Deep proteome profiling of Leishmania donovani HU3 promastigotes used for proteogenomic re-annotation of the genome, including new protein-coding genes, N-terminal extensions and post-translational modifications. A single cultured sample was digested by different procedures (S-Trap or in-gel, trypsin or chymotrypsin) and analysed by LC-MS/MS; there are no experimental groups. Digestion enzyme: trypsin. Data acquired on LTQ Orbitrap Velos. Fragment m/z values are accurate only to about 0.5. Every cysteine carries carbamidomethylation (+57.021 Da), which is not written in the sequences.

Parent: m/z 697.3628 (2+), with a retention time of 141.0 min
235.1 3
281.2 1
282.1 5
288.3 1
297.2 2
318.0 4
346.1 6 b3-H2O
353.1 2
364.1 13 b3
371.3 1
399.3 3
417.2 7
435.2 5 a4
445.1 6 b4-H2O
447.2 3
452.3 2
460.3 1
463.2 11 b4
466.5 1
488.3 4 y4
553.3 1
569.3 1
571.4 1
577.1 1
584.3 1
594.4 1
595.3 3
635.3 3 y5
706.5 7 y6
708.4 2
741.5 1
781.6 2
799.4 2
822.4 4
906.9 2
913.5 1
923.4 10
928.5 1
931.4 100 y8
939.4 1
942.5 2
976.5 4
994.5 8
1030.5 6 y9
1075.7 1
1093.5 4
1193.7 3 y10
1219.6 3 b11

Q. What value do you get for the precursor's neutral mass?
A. It is 1392.711 Da, since (m/z − 1.00728) × 2 gives that value.

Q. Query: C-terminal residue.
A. R, arginine.

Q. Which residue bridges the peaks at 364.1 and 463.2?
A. The spacing of 99.1 matches valine (V), whose residue mass is 99.1.

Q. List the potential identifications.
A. EAYVPQAFEALR
Estimated probability: 98%